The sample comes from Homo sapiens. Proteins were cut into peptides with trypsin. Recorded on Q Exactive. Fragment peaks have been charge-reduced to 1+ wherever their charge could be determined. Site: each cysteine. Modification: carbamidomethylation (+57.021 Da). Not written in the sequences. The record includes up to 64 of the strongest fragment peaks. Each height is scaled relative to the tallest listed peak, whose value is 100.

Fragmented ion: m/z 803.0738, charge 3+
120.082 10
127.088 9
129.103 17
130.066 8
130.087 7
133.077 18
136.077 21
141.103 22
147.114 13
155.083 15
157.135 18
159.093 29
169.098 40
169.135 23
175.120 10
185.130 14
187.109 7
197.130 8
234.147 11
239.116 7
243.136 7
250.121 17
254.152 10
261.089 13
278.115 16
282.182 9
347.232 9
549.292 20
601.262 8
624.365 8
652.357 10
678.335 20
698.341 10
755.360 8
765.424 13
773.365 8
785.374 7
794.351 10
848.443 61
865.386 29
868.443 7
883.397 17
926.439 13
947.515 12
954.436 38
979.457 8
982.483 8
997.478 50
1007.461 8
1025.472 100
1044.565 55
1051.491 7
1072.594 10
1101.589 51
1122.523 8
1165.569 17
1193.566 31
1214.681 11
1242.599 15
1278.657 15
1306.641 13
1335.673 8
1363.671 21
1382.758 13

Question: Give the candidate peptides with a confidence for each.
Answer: EEDARPNAAAPALGPVGLESDLSK
ID confidence: almost certain

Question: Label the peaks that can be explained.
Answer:
127.088: internal-GP-CO
129.103: y1-H2O
130.087: y1-NH3
141.103: internal-AP-CO
147.114: y1
155.083: internal-GP
157.135: internal-AL-CO
169.098: internal-AP
169.135: internal-PV-CO
185.130: internal-AL
197.130: internal-PV
234.147: y2
243.136: internal-LE
254.152: internal-GPV
282.182: internal-PAL
347.232: y3
549.292: y5
601.262: b5
678.335: y6
794.351: b7-H2O
848.443: y8
865.386: b8-H2O
883.397: b8
926.439: a9
947.515: y9
954.436: b9
997.478: a10
1007.461: b10-H2O
1025.472: b10
1044.565: y10
1101.589: y11
1122.523: b11
1165.569: a12
1193.566: b12
1214.681: y12
1278.657: a13
1306.641: b13
1335.673: a14
1363.671: b14
1382.758: y14

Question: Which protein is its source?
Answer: Rho GTPase-activating protein 27 (ARHGAP27, Q6ZUM4), residues 643 to 666.

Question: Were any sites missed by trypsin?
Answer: There are none.

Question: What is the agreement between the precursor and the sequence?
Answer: From the calculated m/z, 803.0748, an error of -1.3 ppm follows.